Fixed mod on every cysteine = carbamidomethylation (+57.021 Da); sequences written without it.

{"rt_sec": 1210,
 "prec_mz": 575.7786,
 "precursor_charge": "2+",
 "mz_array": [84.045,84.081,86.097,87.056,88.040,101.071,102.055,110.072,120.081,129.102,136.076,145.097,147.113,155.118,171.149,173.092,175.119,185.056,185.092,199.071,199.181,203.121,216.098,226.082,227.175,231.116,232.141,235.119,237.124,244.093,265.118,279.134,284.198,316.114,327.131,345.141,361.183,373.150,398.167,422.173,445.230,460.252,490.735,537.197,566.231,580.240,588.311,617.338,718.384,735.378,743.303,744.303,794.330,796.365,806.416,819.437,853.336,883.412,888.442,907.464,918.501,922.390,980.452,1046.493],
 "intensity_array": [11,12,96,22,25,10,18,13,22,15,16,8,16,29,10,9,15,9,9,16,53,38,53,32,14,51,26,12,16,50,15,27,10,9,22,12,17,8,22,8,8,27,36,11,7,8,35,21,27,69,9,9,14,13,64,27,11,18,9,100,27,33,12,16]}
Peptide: NETAFQVEGR [0.99]
Modified residues: none
Chemical formula: C48H75N15O18
Monoisotopic mass: 1149.5415 Da
Mass error: +1.0 ppm
Species: Nezara viridula
Peak identities: Imm-E-H2O at 84.045, a1 at 87.056, Imm-Q at 101.071, Imm-E at 102.055, Imm-F at 120.081, internal-TA-CO at 145.097, internal-TA at 173.092, y1 at 175.119, a2 at 216.098, b2-H2O at 226.082, y2 at 232.141, b2 at 244.093, b3-H2O at 327.131, b3 at 345.141, y3 at 361.183, b4-H2O at 398.167, y8-H2O++ at 445.230, y4 at 460.252, y5 at 588.311, y6 at 735.378, y7 at 806.416, y8 at 907.464

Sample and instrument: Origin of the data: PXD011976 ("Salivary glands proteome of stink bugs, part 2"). Organism of origin: Nezara viridula. Sample conditions: material: salivary glands; sex and stage: mature female; extract: soluble protein extract, trypsin digest. Proteolysis: trypsin. Instrument: Q Exactive Plus.